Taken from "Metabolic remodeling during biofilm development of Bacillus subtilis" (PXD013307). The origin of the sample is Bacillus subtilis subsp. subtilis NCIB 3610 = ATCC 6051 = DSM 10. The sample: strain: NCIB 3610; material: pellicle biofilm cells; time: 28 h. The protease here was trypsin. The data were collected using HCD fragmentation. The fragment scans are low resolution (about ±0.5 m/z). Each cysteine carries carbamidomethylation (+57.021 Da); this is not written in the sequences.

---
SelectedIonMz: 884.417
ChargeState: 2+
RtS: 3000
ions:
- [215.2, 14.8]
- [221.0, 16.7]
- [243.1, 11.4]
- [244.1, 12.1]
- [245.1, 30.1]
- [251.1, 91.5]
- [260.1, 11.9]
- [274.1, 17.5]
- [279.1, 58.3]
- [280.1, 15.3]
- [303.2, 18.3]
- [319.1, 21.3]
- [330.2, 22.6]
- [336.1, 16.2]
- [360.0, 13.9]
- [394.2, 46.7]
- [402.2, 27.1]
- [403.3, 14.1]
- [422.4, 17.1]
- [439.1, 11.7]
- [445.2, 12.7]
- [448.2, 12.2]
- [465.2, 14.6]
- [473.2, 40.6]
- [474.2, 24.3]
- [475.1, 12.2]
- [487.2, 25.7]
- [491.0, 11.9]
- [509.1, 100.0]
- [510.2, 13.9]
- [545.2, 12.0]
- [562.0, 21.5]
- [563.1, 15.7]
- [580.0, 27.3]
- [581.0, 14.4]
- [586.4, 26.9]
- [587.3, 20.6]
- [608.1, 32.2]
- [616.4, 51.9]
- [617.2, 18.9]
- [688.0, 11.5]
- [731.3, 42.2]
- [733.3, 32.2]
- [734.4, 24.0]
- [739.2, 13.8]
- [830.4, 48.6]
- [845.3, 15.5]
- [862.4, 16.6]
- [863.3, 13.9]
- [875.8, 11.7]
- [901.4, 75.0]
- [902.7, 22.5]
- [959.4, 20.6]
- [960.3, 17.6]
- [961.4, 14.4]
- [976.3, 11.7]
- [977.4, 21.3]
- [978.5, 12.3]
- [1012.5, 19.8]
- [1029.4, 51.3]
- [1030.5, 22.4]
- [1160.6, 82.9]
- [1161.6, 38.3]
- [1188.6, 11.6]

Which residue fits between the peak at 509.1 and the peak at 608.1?
The step is 99.0; valine (V) has residue mass 99.1 and matches it.

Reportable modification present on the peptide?
No modification to report.

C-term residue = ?
It is arginine (R).

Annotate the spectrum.
  509.1 b4
  251.1 a2
  1160.6 y10
  901.4 y8
  279.1 b2
  616.4 y5
  1029.4 y9
  830.4 y7
  394.2 b3
  731.3 y6
  1161.6 y10 isotope
  608.1 b5
  487.2 y4
  1030.5 y9 isotope
  1012.5 y9-NH3
  617.2 y5 isotope
  303.2 y2
  510.2 b4 isotope
  739.2 b6
  491.0 b4-H2O
  688.0 y12++

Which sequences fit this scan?
  DYDDVMQAVDEAIKR	near certain